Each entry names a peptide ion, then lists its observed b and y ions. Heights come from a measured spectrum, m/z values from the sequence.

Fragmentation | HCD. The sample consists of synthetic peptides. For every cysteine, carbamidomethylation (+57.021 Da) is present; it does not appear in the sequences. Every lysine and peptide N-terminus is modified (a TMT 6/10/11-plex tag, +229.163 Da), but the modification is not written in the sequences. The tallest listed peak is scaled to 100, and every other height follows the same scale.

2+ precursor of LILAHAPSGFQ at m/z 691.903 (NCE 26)
147.076 8 y1
294.145 5 y2
343.254 7 b1
351.166 2 y3
389.263 11 b5++
424.781 22 b6++
438.198 2 y4
456.338 8 b2
473.308 4 b7++
516.824 11 b8++
535.251 99 y5
545.335 19 b9++
569.422 12 b3
606.288 31 y6
618.869 52 b10++
640.460 35 b4
743.347 7 y7
777.518 58 b5
814.384 2 y8
848.556 100 b6
927.468 2 y9
1032.640 1 b8
1040.552 3 y10
1089.662 2 b9
1236.730 2 b10

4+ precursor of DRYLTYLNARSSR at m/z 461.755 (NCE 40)
175.119 44 y1
251.153 47 b2++
253.146 4 y4++
262.151 18 y2
288.664 12 y5++
332.684 11 b3++
345.197 39 b1
345.686 12 y6++
349.183 60 y3
389.226 16 b4++
402.228 37 y7++
439.750 60 b5++
483.759 53 y8++
499.279 21 b10+++
500.607 27 y12+++
505.284 2 y4
521.282 72 b6++
528.289 2 b11+++
534.283 100 y9++
557.300 9 b12+++
576.321 3 y5
577.824 21 b7++
590.825 31 y10++
634.845 23 b8++
664.362 3 b3
670.364 11 b9++
672.357 20 y11++
690.364 3 y6
878.493 4 b5
1041.557 4 b6

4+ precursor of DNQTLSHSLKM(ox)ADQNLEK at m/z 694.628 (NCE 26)
376.276 50 y1
505.318 100 y2
556.780 50 b8++
639.336 100 b13+++
682.023 50 b14+++
720.037 100 b15+++
757.732 100 b16+++
875.992 50 y11++

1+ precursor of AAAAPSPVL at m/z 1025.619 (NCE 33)
231.170 1 y2
301.207 11 b1
328.223 19 y3
372.244 22 b2
443.282 66 b3
512.308 11 y5
514.319 100 b4
583.345 3 y6
611.371 4 b5
698.403 19 b6
894.525 6 b8

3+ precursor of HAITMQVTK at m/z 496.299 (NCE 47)
184.118 13 b1++
219.637 6 b2++
276.179 3 b3++
326.703 3 b4++
367.229 85 b1
376.276 54 y1
438.266 100 b2
477.323 58 y2
551.350 29 b3
576.392 18 y3
652.398 21 b4
783.438 2 b5

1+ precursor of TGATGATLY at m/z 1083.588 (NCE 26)
331.218 11 b1
388.239 7 b2
459.276 25 b3
560.324 31 b4
617.346 20 b5
625.319 2 y6
688.383 59 b6
753.378 2 y8
789.430 82 b7
902.514 100 b8

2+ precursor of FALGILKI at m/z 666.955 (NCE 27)
377.239 38 b1
448.276 39 b2
489.360 24 y2
561.360 53 b3
601.407 100 b7++
602.444 35 y3
618.381 17 b4
715.528 11 y4
731.465 23 b5
772.549 54 y5
844.549 16 b6
885.633 22 y6
956.671 26 y7

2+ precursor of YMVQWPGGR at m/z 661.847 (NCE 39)
175.119 41 y1
232.140 5 y2
289.162 5 y3
386.215 65 y4
393.234 66 b1
524.274 70 b2
572.294 23 y5
623.342 61 b3
700.353 18 y6
751.401 100 b4
799.421 20 y7
930.461 34 y8
937.480 19 b5
1091.555 2 b7

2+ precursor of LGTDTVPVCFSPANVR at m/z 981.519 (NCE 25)
175.119 14 y1
274.187 3 y2
343.254 28 b1
388.230 2 y3
400.276 8 b2
501.323 10 b3
556.320 11 y5
616.350 85 b4
643.352 7 y6
717.398 25 b5
790.421 5 y7
816.466 92 b6
913.519 1 b7
950.451 13 y8
1012.588 12 b8
1049.520 2 y9
1146.572 100 y10
1245.641 10 y11
1319.687 8 b10
1346.688 50 y12
1406.719 12 b11
1461.715 9 y13
1562.763 4 y14
1619.785 17 y15

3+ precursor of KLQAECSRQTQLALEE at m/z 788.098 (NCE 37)
148.060 25 y1
277.103 11 y2
294.218 14 b1++
350.760 13 b2++
390.187 4 y3
414.789 30 b3++
450.308 16 b4++
514.829 22 b5++
587.428 23 b1
594.844 13 b6++
638.360 8 b7++
700.512 4 b2
716.411 14 b8++
780.440 6 b9++
828.571 5 b3
830.964 18 b10++
894.993 100 b11++
951.535 61 b12++
987.054 61 b13++
1028.651 8 b5
1043.596 12 b14++
1174.606 4 y10
1334.637 4 y11

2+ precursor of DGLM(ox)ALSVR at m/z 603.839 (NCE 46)
175.119 100 y1
274.187 16 y2
345.197 44 b1
361.219 9 y3
402.219 37 b2
474.303 8 y4
515.303 59 b3
545.341 22 y5
662.338 13 b4
733.375 7 b5
846.459 1 b6

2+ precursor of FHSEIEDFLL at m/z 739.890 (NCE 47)
132.102 4 y1
245.186 7 y2
377.239 100 b1
422.232 11 b5++
486.753 4 b6++
514.298 96 b2
544.267 4 b7++
601.330 47 b3
730.372 79 b4
843.456 7 b5
972.499 5 b6
1087.526 10 b7

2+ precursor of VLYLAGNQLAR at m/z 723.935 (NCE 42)
175.119 83 y1
246.156 11 y2
329.239 100 b1
359.240 8 y3
442.323 61 b2
487.299 10 y4
601.342 4 y5
605.386 53 b3
658.363 9 y6
718.470 35 b4
729.400 15 y7
789.507 15 b5
842.484 13 y8
846.529 11 b6
960.572 8 b7
1005.548 15 y9
1088.630 3 b8
1118.632 19 y10